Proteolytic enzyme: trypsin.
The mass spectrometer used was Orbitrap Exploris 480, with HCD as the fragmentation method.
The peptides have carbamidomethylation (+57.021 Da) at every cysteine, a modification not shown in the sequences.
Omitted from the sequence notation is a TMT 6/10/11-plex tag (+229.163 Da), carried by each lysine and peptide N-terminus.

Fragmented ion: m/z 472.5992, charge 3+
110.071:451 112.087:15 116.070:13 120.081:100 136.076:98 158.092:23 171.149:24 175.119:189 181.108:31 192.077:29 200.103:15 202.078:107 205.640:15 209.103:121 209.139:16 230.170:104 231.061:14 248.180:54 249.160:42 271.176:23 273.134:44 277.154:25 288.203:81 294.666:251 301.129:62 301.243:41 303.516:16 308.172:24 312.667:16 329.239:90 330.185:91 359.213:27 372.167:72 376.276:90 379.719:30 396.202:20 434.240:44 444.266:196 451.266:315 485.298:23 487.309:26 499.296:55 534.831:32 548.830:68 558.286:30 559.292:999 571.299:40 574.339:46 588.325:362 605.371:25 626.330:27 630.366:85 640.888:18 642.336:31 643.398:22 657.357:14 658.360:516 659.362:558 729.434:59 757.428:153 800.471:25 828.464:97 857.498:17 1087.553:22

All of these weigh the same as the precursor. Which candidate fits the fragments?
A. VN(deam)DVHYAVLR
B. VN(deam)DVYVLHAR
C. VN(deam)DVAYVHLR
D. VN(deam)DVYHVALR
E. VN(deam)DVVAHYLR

E, namely VN(deam)DVVAHYLR. For the b and y ions, the match counts are 9 for A, 8 for B, 9 for C, 9 for D and 16 for E.

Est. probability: 99%
Fragment ions: 110.07 (imm H) | 112.09 (imm R-NH3) | 136.08 (imm Y) | 158.09 (y1-NH3) | 175.12 (y1) | 181.11 (internal AH-CO) | 209.10 (internal AH) | 230.17 (cleaved tag) | 231.06 (internal N(deam)D) | 249.16 (internal YL-CO) | 271.18 (y2-NH3) | 273.13 (internal HY-CO) | 277.15 (internal YL) | 288.20 (y2) | 294.67 (y4(2+)) | 301.13 (internal HY) | 301.24 (a1) | 308.17 (internal VAH) | 329.24 (b1) | 330.19 (y5(2+)) | 372.17 (internal AHY) | 379.72 (y6(2+)) | 434.24 (y3-NH3) | 444.27 (b2) | 451.27 (y3) | 559.29 (b3) | 571.30 (y4-NH3) | 588.33 (y4) | 630.37 (a4) | 642.34 (y5-NH3) | 658.36 (b4) | 659.36 (y5) | 729.43 (a5) | 757.43 (b5) | 800.47 (a6) | 828.46 (b6) | 857.50 (y7) | 1087.55 (y9)